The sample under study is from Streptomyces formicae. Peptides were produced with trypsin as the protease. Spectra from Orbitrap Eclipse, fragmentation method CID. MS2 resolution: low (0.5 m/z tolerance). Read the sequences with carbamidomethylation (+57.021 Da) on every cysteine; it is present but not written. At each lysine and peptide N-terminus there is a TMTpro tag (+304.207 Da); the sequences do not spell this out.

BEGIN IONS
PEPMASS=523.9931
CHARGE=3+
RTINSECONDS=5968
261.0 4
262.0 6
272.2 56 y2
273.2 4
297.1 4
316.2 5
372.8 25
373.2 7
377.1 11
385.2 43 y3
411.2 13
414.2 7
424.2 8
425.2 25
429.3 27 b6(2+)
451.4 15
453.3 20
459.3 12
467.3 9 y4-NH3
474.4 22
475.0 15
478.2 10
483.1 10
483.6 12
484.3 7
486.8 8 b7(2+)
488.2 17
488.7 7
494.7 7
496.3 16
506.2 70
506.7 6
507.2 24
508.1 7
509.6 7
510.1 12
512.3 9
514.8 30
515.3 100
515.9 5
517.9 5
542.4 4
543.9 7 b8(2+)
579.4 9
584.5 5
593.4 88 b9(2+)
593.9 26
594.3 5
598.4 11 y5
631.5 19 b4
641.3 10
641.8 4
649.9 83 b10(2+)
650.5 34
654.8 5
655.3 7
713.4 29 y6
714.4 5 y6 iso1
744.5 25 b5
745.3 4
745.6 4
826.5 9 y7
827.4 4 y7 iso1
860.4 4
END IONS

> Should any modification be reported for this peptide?
Nope.

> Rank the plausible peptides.
VVAGILDNVLPR, 0.99